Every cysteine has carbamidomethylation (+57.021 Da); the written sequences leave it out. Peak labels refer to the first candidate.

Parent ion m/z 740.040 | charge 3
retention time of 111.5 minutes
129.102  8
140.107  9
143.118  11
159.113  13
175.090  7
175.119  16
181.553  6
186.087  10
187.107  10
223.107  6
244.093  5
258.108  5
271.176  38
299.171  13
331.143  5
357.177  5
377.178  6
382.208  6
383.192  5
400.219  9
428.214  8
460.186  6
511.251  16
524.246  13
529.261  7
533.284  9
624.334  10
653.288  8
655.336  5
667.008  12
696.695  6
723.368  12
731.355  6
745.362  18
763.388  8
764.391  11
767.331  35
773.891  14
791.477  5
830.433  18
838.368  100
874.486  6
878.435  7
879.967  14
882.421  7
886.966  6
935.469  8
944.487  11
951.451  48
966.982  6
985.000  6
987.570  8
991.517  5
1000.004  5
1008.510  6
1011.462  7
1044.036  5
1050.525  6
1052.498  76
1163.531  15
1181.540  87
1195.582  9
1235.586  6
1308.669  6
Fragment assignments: y1 +R at 175.119, y4 +AWT at 533.284, y6 +PD at 745.362, y7 +H at 882.421, y8 +E at 1011.462, y9 +K[Propionyl] at 1195.582, y10 +L at 1308.669, y11++ +H at 723.368, y12++ +T at 773.891, y13++ +L at 830.433, y14++ +V at 879.967, y15++ +E at 944.487, y16++ +Q at 1008.510, y17++ +A at 1044.036, b3 +MAQ at 331.143, b4 +E at 460.186, y16-NH3++ at 1000.004, a2 at 175.090, int(QEV) at 357.177, int(AQEV) at 428.214
Shortlist:
1) MAQEVLTHLK[Propionyl]EHPDAWTR	fairly confident, 90%
Modifications: propionylation on K10
Molecular formula: C98H152N28O29S
Theoretical neutral mass: 2217.1001 Da
Matched intensity: 21%
Bonds covered: 14 of 17
Source protein: Exportin-1 (XPO1, O14980)
Location: 45-62
Precursor neutral mass: 2217.098 Da
Order taken from the database: P13-D14, A15-T17

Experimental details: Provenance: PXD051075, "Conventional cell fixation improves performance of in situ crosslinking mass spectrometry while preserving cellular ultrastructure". The study's record names Escherichia coli and Homo sapiens. Protein cleavage by trypsin. Instrument: Orbitrap Eclipse (fragmentation by HCD).